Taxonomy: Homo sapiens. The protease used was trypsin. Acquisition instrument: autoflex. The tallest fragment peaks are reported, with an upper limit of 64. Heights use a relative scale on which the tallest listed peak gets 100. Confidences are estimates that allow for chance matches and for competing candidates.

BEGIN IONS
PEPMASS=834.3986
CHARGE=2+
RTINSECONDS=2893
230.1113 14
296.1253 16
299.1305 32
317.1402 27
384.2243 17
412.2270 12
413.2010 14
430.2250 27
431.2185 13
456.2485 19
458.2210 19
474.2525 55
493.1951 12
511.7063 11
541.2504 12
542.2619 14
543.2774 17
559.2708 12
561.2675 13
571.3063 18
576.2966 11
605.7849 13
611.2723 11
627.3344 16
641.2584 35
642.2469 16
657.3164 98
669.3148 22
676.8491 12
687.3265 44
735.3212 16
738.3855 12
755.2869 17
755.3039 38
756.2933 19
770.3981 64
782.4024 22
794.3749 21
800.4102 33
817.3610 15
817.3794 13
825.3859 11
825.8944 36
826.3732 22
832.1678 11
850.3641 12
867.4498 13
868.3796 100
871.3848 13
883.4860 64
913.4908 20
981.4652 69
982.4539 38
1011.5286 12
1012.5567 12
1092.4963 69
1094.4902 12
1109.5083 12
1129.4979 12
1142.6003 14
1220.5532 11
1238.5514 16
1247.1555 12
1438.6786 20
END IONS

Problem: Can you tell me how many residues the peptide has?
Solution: Number of residues: 14.

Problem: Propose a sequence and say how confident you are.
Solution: TQSLEQLLNS(+79.97)PETK
Certainty: confident

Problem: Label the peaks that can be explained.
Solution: [(474.25, "y4"), (641.26, "y5"), (755.30, "y6"), (868.38, "y7"), (981.47, "y8"), (1109.51, "y9"), (1238.55, "y10"), (1438.68, "y12"), (230.11, "b2"), (317.14, "b3"), (430.23, "b4"), (559.27, "b5"), (687.33, "b6"), (800.41, "b7"), (913.49, "b8"), (456.25, "y4-H2O"), (543.28, "y5-H3PO4"), (657.32, "y6-H3PO4"), (770.40, "y7-H3PO4"), (850.36, "y7-H2O"), (883.49, "y8-H3PO4"), (1011.53, "y9-H3PO4"), (1092.50, "y9-NH3"), (1220.55, "y10-H2O"), (611.27, "y10-NH3(2+)"), (627.33, "y11-H3PO4(2+)"), (299.13, "b3-H2O"), (412.23, "b4-H2O"), (413.20, "b4-NH3"), (541.25, "b5-H2O"), (669.31, "b6-H2O"), (782.40, "b7-H2O"), (825.39, "precursor-H2O(2+)"), (825.89, "precursor-NH3(2+)"), (458.22, "internal-QSLE")]

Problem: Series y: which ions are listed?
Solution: y4, y5, y6, y7, y8, y9, y10 and y12.

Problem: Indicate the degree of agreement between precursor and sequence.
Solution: Taking 834.3980 as the calculated m/z, the error equals +0.7 ppm.

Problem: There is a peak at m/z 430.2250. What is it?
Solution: m/z 430.2250 is labelled b4, which refers to the first 4 residues (TQSL), charge 1+.

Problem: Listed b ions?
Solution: b2, b3, b4, b5, b6, b7 and b8.